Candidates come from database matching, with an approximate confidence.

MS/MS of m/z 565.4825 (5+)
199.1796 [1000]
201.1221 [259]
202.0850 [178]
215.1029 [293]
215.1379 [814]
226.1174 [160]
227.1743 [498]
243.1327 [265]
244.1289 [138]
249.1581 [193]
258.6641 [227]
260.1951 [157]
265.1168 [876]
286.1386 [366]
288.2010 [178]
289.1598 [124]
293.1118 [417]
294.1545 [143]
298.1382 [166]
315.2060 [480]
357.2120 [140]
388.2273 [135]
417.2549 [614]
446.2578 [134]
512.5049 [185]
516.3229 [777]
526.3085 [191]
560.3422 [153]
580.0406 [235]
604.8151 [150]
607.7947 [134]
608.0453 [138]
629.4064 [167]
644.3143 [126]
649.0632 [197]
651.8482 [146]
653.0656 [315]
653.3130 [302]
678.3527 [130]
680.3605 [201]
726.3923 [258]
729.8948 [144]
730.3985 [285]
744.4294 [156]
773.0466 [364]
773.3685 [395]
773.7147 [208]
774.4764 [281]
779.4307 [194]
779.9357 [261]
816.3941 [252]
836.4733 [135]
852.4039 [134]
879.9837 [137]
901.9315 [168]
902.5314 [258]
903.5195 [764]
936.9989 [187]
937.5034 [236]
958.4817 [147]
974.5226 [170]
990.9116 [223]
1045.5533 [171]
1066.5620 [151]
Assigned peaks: y3 +NRK (417.25); y4 +V (516.32); y4^2 (258.66); y5 +I (629.41); y5^2 (315.21); y6 +D (744.43); y8 +TE (974.52); y9 +A (1045.55); y10^2 +Y (604.82); y14^2 (852.40); y15^2 +V (901.93); y16^2 +L (958.48); y20^3 (773.05); b2 +TL (215.14); internal-DKL (357.21)
Possible identities:
  TLYESADKLVDENHYATEDIVNRK (prob. 99%)
Matched intensity: 27%; Backbone bonds with an ion: 12 of 23; Protein: SH3 domain-containing protein (TRIADDRAFT_59818, B3S6I6); Protein positions: 535-558; Neutral mass: 2822.376 Da; Order taken from the database: T1-L2, Y3-E4, S5-K8, D11-H14, T17-E18, N22-K24

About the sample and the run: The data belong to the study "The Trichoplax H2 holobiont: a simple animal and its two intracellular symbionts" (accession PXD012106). Species sampled: Trichoplax sp. H2. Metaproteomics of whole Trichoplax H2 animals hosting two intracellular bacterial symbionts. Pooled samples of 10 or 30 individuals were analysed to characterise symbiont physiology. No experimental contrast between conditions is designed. Conditions of this sample: material: whole animals. Peptides were generated by digestion with trypsin. Acquired on Q Exactive with HCD.